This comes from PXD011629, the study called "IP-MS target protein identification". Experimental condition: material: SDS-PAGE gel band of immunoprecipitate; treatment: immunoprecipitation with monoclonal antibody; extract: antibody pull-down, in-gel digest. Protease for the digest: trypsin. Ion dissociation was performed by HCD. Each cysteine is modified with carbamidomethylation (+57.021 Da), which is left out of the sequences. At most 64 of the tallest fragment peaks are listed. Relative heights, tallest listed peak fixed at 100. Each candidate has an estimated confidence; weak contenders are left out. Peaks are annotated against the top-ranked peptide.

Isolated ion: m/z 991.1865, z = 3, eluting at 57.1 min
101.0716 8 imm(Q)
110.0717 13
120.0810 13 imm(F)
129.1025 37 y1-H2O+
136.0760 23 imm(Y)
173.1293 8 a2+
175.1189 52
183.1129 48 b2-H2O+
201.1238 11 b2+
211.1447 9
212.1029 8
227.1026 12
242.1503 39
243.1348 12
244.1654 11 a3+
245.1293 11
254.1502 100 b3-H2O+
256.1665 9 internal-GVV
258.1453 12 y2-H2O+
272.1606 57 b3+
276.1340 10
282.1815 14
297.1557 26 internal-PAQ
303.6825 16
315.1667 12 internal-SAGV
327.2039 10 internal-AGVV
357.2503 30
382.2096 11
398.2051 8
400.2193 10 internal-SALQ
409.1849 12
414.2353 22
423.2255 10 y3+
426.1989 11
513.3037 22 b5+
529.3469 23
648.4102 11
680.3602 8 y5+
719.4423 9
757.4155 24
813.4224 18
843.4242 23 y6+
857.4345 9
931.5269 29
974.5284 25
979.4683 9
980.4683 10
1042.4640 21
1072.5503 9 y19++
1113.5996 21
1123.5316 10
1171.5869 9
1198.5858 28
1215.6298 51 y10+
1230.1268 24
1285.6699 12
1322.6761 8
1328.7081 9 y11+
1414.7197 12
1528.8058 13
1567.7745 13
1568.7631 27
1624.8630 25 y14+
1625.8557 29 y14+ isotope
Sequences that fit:
  ISALQSAGVVVSM[Oxidation]SPAQLGTTIYKEFEK picked at isotope +1 - tentative, 55%
  ISALQSAGVVVSM[Oxidation]SPAQ[Deamidated]LGTTIYKEFEK - doubtful, 30%
Deamidation and a 13C precursor both add about 1 Da.